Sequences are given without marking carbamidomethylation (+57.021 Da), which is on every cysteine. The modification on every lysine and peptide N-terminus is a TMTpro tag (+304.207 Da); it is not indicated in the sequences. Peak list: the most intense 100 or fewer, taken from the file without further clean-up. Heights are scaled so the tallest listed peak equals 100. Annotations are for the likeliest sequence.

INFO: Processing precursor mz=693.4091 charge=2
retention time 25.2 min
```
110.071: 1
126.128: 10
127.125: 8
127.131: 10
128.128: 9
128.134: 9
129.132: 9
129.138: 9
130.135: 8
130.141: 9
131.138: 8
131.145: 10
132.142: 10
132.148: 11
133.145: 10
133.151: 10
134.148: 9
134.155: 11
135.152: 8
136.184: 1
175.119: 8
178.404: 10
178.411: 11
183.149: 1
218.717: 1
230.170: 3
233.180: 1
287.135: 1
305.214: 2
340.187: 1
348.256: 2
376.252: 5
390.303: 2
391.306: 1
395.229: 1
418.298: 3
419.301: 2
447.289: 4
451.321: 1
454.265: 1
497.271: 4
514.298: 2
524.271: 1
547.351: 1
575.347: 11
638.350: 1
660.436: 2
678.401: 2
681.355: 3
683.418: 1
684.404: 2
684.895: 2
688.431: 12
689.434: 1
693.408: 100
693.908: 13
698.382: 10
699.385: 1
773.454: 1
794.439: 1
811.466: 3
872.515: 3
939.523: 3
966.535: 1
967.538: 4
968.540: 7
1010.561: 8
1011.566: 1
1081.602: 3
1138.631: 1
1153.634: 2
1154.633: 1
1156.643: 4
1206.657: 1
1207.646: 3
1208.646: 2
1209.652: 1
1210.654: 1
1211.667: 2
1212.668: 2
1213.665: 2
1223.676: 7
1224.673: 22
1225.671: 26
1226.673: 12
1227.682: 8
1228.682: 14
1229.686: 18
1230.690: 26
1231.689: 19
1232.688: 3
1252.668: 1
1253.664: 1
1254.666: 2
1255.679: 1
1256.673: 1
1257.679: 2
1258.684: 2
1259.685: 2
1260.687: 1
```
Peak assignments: 175.12 -> y1 +R, 514.30 -> y4 +PLE, 698.38 -> y6 +PS, 811.47 -> y7 +I, 939.52 -> y8 +Q, 1010.56 -> y9 +A, 376.25 -> b1 +A, 447.29 -> b2 +A, 575.35 -> b3 +Q, 688.43 -> b4 +I, 872.52 -> b6 +PS, 287.14 -> y2-17, 497.27 -> y4-17, 681.36 -> y6-17, 794.44 -> y7-17, 348.26 -> a1, 547.35 -> a3, 660.44 -> a4, 684.40 -> precursor-18(2+), 684.90 -> precursor-17(2+), 693.41 -> precursor(2+), 340.19 -> int PLE, 395.23 -> int IPSP, 524.27 -> int PSPLE, 305.21 -> intact tag, 126.13 -> reporter, 127.13 -> reporter, 127.13 -> reporter, 128.13 -> reporter, 128.13 -> reporter, 129.13 -> reporter, 129.14 -> reporter, 130.14 -> reporter, 130.14 -> reporter, 131.14 -> reporter, 131.15 -> reporter, 132.14 -> reporter, 132.15 -> reporter, 133.15 -> reporter, 133.15 -> reporter, 134.15 -> reporter, 134.16 -> reporter, 135.15 -> reporter, 689.43 -> b4+i, 693.91 -> precursor(2+)+i, 699.39 -> y6+i, 1011.57 -> y9+i
Assignment: AAQIPSPLER (near certain, 99%)
Formula: C55[13C]7H105N15[15N]2O18; Calculated monoisotopic mass: 1384.7999 Da; Mass error: +2.7 ppm; Explained intensity: 61%; Bonds covered: 6 of 9; Protein match: Oxysterol-binding protein-related protein 3 (OSBPL3, Q9H4L5); Organism: Homo sapiens

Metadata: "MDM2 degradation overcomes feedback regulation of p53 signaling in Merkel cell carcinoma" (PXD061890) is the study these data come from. The origin of the sample is Homo sapiens. Proteins were digested with trypsin. MS2 spectra: HCD, acquired on Orbitrap Fusion Lumos.